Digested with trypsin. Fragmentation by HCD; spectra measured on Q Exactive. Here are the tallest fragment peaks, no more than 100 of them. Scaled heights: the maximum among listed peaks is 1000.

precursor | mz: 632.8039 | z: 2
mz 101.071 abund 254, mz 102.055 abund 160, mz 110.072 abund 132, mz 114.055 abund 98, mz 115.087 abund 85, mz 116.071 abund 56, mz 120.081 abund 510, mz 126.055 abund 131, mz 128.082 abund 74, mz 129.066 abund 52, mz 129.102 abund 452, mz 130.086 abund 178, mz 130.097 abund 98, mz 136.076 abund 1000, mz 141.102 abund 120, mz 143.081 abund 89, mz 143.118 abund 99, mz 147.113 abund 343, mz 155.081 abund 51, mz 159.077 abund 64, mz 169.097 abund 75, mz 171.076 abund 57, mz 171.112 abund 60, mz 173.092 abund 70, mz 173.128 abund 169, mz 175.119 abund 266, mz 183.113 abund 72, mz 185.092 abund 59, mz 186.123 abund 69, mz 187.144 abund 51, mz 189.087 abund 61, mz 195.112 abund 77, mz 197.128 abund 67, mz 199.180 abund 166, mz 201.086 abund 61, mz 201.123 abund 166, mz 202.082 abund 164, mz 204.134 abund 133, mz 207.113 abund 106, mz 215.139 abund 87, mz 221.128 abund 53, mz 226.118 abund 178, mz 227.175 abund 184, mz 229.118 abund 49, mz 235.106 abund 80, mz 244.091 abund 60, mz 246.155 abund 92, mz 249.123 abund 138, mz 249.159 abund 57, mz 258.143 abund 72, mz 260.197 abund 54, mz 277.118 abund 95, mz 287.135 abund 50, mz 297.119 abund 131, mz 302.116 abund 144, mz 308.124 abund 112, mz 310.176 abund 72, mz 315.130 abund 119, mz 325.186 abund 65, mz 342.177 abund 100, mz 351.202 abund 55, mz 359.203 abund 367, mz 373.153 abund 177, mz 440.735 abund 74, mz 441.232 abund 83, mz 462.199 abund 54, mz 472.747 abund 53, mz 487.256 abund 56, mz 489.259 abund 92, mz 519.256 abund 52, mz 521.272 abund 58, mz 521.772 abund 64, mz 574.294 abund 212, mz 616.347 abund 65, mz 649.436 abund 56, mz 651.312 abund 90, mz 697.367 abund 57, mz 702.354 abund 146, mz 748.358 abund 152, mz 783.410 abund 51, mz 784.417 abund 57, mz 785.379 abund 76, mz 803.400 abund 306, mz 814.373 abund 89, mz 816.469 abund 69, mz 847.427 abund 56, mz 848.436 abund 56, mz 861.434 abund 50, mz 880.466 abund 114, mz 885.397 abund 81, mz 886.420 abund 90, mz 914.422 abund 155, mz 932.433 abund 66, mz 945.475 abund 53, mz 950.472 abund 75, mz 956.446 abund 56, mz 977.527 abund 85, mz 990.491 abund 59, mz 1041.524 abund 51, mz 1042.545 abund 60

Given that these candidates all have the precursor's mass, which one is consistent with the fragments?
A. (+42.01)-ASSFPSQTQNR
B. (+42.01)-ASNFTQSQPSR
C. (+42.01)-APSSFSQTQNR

Option: B; peptide: (+42.01)-ASNFTQSQPSR. Compare the matched b and y ions: 3 for A, 10 for B and 2 for C.

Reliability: 90%
Annotated peaks: 175.119 = y1 | 359.203 = y3 | 574.294 = y5 | 702.354 = y6 | 803.400 = y7 | 950.472 = y8 | 114.055 = b1 | 201.086 = b2 | 315.130 = b3 | 462.199 = b4 | 342.177 = y3-NH3 | 297.119 = b3-H2O | 173.092 = a2 | 287.135 = a3 | 101.071 = imm. Q | 120.081 = imm. F